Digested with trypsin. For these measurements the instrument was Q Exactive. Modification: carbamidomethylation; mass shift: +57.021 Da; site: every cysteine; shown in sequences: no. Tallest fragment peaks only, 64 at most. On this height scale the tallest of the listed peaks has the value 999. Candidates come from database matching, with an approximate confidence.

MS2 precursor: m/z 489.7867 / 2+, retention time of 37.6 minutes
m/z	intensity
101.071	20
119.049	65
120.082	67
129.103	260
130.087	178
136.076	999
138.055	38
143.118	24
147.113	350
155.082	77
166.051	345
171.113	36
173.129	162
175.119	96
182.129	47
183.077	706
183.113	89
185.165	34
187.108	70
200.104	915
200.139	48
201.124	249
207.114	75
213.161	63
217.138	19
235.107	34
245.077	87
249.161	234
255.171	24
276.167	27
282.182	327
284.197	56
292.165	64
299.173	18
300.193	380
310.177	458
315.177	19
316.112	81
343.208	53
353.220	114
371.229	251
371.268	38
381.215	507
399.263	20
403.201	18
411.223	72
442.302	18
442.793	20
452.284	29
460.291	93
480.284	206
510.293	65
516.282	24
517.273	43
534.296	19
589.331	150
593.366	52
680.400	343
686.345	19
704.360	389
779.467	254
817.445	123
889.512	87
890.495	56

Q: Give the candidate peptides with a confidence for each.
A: AQVSLVAYK
Posterior probability: 99%
Could also be: none

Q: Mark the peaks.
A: Q immonium = 101.071, y(1)-H2O = 129.103, y(1)-NH3 = 130.087, Y immonium = 136.076, VA-CO internal = 143.118, y(1) = 147.113, VA internal = 171.113, SL-CO internal = 173.129, b(2)-NH3 = 183.077, SL-H2O internal = 183.113, LV-CO internal = 185.165, VS internal = 187.108, b(2) = 200.104, SL internal = 201.124, AY-CO internal = 207.114, LV internal = 213.161, AY internal = 235.107, VSL-H2O internal = 282.182, LVA internal = 284.197, y(2)-H2O = 292.165, b(3) = 299.173, VSL internal = 300.193, y(2) = 310.177, SLVA internal = 371.229, y(3) = 381.215, VSLV internal = 399.263, y(4) = 480.284, y(5) = 593.366, y(6) = 680.400, y(7) = 779.467, y(8)-H2O = 889.512, y(8)-NH3 = 890.495
Probable second peptide in the scan: YLDEALTR, charge 2, m/z 490.76; its peaks: y(1) = 175.119, y(2) = 276.167, y(4) = 460.291, y(5) = 589.331, y(6) = 704.360, y(7) = 817.445